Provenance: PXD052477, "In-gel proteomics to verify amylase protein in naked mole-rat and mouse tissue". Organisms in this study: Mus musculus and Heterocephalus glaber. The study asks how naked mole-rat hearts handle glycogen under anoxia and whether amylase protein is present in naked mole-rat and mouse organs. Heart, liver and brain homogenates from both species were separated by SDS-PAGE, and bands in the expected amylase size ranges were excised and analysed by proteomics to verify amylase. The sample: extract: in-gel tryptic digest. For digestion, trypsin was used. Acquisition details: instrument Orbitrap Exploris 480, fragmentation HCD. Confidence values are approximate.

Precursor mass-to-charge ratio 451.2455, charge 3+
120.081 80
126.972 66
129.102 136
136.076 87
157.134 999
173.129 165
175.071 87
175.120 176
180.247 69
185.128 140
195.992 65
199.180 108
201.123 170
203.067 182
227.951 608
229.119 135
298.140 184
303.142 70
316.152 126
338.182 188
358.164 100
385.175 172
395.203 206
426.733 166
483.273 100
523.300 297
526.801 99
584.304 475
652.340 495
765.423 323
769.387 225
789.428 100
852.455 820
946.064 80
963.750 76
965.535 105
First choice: AIDSLSIEKGYR
Probability: 0.99
PTMs: none
Monoisotopic mass: 1350.7143 Da
Mass error: +0.3 ppm
Backbone bonds with an ion: 9 of 11
Order not fixed by the main ion series: A1-I2, D3-S4
Peak identities:
136.076  imm. Y
157.134  a2+
173.129  internal SL-CO
175.071  internal DS-CO
175.120  y1+
185.128  b2+
201.123  internal SL
203.067  internal DS
229.119  internal ID
298.140  internal IDS-H2O
316.152  internal IDS
338.182  y2+
395.203  y3+
426.733  y7++
483.273  y8++
523.300  y4+
584.304  y10++
652.340  y5+
765.423  y6+
852.455  y7+
965.535  y8+